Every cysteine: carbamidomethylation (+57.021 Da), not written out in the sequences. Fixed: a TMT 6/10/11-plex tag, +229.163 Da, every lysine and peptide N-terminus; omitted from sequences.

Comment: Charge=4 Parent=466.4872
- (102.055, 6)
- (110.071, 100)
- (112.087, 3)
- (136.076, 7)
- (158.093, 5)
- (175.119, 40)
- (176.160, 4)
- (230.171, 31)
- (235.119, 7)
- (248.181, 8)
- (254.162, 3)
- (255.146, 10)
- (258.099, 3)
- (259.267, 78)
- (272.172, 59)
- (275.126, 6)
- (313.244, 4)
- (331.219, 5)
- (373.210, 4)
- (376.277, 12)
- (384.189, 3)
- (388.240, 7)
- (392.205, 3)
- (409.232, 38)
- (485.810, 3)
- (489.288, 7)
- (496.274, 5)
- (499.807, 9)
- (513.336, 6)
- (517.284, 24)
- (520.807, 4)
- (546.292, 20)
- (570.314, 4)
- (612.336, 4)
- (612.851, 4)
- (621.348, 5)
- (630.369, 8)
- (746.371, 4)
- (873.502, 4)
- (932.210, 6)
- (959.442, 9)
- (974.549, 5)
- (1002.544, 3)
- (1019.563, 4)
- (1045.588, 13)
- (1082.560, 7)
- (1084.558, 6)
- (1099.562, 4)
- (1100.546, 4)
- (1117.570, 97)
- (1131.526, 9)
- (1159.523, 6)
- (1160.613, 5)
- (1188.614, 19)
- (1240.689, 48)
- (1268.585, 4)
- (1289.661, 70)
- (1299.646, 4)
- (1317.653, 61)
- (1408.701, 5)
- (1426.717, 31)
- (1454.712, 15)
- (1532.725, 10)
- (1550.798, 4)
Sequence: TGEISREDAEHHPR, probability 99%
Mods: only the fixed ones | Elemental formula: C74[13C]4H124N25[15N]O27 | Theoretical neutral mass: 1861.9234 Da | Precursor error: -2.0 ppm | Bonds covered: 12 of 13 | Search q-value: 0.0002 | Stretches of unproven order: S5-R6
Fragment assignments:
- (102.055, 6) E immonium
- (110.071, 100) H immonium
- (112.087, 3) R-NH3 immonium
- (136.076, 7) ?
- (158.093, 5) y1-NH3
- (175.119, 40) y1
- (176.160, 4) ?
- (230.171, 31) tag ion
- (235.119, 7) internal-HP
- (248.181, 8) ?
- (254.162, 3) y2-H2O
- (255.146, 10) y2-NH3
- (258.099, 3) ?
- (259.267, 78) ?
- (272.172, 59) y2
- (275.126, 6) internal-HH
- (313.244, 4) ?
- (331.219, 5) b1
- (373.210, 4) ?
- (376.277, 12) ?
- (384.189, 3) ?
- (388.240, 7) b2
- (392.205, 3) y3-NH3
- (409.232, 38) y3
- (485.810, 3) ?
- (489.288, 7) a3
- (496.274, 5) ?
- (499.807, 9) ?
- (513.336, 6) ?
- (517.284, 24) b3
- (520.807, 4) ?
- (546.292, 20) y4
- (570.314, 4) ?
- (612.336, 4) ?
- (612.851, 4) ?
- (621.348, 5) ?
- (630.369, 8) b4
- (746.371, 4) y6
- (873.502, 4) b6
- (932.210, 6) ?
- (959.442, 9) ?
- (974.549, 5) a7
- (1002.544, 3) b7
- (1019.563, 4) ?
- (1045.588, 13) ?
- (1082.560, 7) ?
- (1084.558, 6) ?
- (1099.562, 4) b8-H2O
- (1100.546, 4) b8-NH3
- (1117.570, 97) b8
- (1131.526, 9) ?
- (1159.523, 6) ?
- (1160.613, 5) a9
- (1188.614, 19) b9
- (1240.689, 48) ?
- (1268.585, 4) ?
- (1289.661, 70) a10
- (1299.646, 4) b10-H2O
- (1317.653, 61) b10
- (1408.701, 5) ?
- (1426.717, 31) a11
- (1454.712, 15) b11
- (1532.725, 10) y13
- (1550.798, 4) ?

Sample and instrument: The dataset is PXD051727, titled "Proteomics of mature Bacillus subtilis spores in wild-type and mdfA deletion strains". The sample was sourced from Bacillus subtilis PY79. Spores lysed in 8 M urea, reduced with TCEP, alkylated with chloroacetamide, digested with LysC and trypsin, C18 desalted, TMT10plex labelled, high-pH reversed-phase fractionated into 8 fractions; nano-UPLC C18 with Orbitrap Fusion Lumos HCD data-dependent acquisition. Conditions of this sample: strain: PY79; material: mature spores; extract: high pH reversed-phase peptide fraction; fraction: 1. The proteins underwent trypsin digestion.